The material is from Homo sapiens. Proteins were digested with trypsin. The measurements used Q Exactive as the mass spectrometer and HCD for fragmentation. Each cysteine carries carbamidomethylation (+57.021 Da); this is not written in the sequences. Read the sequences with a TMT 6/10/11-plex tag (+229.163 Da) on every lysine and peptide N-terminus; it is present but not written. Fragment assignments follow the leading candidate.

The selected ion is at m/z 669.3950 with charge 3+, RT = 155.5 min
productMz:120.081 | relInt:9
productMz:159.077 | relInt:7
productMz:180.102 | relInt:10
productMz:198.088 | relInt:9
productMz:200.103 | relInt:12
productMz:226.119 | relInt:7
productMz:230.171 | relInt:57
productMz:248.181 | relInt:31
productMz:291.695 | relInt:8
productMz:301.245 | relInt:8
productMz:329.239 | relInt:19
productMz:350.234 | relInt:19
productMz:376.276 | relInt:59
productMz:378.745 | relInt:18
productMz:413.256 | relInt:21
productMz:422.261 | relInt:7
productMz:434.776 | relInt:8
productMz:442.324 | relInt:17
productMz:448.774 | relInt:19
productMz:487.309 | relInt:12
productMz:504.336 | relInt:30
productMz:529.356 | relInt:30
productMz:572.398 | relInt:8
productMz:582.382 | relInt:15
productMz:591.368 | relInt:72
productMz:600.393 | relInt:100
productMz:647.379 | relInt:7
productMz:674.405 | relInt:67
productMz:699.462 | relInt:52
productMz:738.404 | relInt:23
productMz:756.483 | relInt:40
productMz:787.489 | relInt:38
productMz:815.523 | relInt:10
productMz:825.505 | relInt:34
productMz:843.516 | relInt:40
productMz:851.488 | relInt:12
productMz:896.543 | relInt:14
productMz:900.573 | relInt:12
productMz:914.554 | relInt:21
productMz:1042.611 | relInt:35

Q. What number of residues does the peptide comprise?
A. Residue count: 15.

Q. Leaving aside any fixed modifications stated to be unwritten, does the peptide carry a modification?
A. Yes. The peptide carries the following: oxidation on M12.

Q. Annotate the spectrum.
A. 159.077 is internal-SA, 200.103 is internal-AQ, 230.171 is whole tag, 301.245 is a1, 329.239 is b1, 376.276 is y1, 442.324 is b2, 487.309 is y2-17, 504.336 is y2, 529.356 is b3, 572.398 is a4, 582.382 is b4-18, 591.368 is y3, 600.393 is b4, 674.405 is y4-64, 699.462 is b5, 738.404 is y4, 756.483 is b6, 787.489 is y5-64, 815.523 is a7, 825.505 is b7-18, 843.516 is b7, 851.488 is y5, 896.543 is b8-18, 900.573 is y6-64, 914.554 is b8, 1042.611 is b9

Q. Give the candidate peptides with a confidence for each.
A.
1) VLSAVGSAQLLM[Oxidation]SQK: 99%

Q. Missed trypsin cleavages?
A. Zero missed sites.

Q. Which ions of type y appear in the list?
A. y1, y2, y3, y4 and y5.